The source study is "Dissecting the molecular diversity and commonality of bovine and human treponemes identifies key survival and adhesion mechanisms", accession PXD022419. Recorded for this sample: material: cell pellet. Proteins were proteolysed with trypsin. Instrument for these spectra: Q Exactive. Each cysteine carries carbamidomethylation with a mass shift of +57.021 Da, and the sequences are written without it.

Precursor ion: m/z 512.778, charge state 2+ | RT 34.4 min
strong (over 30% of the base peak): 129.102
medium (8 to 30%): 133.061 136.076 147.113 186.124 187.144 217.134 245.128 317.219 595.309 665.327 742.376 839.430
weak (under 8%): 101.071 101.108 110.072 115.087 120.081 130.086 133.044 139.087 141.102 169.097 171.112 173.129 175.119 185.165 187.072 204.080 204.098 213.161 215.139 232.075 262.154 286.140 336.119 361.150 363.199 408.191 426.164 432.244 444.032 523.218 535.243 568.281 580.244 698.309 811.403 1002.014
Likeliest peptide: GKPFYDGLK (prob. 0.99)
Modified residues: none | Calculated monoisotopic mass: 1023.5389 Da | Share of listed intensity explained: 68%
Fragment matches: 147.113 = y1 +K | 317.219 = y3 +GL | 432.244 = y4 +D | 595.309 = y5 +Y | 742.376 = y6 +F | 839.430 = y7 +P | 186.124 = b2 +GK | 129.102 = y1-H2O | 130.086 = y1-NH3 | 169.097 = b2-NH3 | 286.140 = int DGL | 336.119 = int YDG | 408.191 = int PFY | 426.164 = int FYD | 523.218 = int PFYD | 580.244 = int PFYDG | 101.108 = immonium K | 120.081 = immonium F | 136.076 = immonium Y